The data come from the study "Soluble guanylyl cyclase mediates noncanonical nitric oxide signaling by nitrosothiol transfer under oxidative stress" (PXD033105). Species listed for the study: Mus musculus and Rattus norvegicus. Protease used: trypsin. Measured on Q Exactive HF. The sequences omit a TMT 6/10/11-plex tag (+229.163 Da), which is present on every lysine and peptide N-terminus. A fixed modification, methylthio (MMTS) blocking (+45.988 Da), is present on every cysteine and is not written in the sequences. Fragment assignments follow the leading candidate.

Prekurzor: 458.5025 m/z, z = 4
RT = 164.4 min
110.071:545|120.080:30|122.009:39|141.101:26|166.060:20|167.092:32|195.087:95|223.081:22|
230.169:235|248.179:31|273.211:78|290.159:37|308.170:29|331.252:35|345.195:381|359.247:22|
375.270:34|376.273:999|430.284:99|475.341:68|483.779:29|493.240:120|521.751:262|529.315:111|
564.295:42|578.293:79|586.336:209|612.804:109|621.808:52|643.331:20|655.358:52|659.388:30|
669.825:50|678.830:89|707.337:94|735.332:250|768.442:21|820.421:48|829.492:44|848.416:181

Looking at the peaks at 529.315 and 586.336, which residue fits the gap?
The peaks are 57.021 apart, matching glycine (G) with residue mass 57.021.

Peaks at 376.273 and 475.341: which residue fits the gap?
Here the gap is 99.068, a match for valine (V) with its residue mass of 99.068.

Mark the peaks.
y1+ +K: 376.273
y2+ +V: 475.341
b1+ +D: 345.195
b3+ +LA: 529.315
b4+ +G: 586.336
b5+ +C: 735.332
b6+ +I: 848.416
b7++ +H: 493.240
b8++ +G: 521.751
b9++ +L: 578.293
b10++ +S: 621.808
b11++ +N: 678.830
y1-NH3+: 359.247
y4-NH3+: 659.388
y6-NH3+: 829.492
y7-NH3++: 483.779
y10-NH3++: 643.331
b10-H2O++: 612.804
b11-H2O++: 669.825
a2+: 430.284
a5+: 707.337
a6+: 820.421
internal HG-CO: 167.092
internal HG: 195.087
internal IHG: 308.170
imm H: 110.071
intact tag: 230.169

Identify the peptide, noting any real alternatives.
DLAGCIHGLSNVK
Reliability: firm, 99%
Close rivals: n/a